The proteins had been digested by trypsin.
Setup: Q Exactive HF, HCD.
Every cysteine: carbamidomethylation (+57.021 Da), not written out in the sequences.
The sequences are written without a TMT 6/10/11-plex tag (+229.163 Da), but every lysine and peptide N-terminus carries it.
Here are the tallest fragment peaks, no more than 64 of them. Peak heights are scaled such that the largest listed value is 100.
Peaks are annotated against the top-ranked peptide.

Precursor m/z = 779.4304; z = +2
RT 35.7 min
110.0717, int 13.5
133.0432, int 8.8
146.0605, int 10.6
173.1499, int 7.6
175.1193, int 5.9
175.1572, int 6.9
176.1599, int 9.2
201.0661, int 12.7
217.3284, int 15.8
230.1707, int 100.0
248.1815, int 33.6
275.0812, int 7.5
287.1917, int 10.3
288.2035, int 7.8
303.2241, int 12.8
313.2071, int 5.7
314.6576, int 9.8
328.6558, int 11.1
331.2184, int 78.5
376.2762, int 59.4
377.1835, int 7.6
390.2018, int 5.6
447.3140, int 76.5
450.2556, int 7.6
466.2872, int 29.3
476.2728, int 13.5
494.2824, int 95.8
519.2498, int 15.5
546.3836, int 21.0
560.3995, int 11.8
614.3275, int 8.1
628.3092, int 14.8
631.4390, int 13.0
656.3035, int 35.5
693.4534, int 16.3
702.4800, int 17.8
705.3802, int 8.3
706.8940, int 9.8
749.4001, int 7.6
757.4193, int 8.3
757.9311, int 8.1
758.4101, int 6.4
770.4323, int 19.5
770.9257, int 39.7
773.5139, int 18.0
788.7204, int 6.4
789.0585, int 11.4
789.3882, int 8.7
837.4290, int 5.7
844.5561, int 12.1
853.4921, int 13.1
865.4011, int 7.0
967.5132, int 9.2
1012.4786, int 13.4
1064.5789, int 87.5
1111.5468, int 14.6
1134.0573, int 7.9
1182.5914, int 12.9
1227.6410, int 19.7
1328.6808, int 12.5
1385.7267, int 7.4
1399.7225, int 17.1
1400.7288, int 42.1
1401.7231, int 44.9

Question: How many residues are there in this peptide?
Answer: Number of residues: 9.

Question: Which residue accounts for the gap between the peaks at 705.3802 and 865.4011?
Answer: Gap 160.0209: cysteine (C) with carbamidomethylation, residue mass 160.0306.

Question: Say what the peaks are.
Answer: 376.28 [y(1)], 447.31 [y(2)], 546.38 [y(3)], 693.45 [y(4)], 1064.58 [y(7)], 1227.64 [y(8)], 614.33 [y(8)++], 331.22 [b(1)], 494.28 [b(2)], 705.38 [b(4)], 865.40 [b(5)], 1012.48 [b(6)], 1111.55 [b(7)], 1182.59 [b(8)], 476.27 [b(2)-H2O], 303.22 [a(1)], 466.29 [a(2)], 770.43 [precursor-H2O++], 770.93 [precursor-NH3++], 275.08 [int. NC], 133.04 [immonium C(cam)], 230.17 [intact tag]

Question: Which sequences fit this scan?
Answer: TYPNCFVAK
Est. probability: 0.99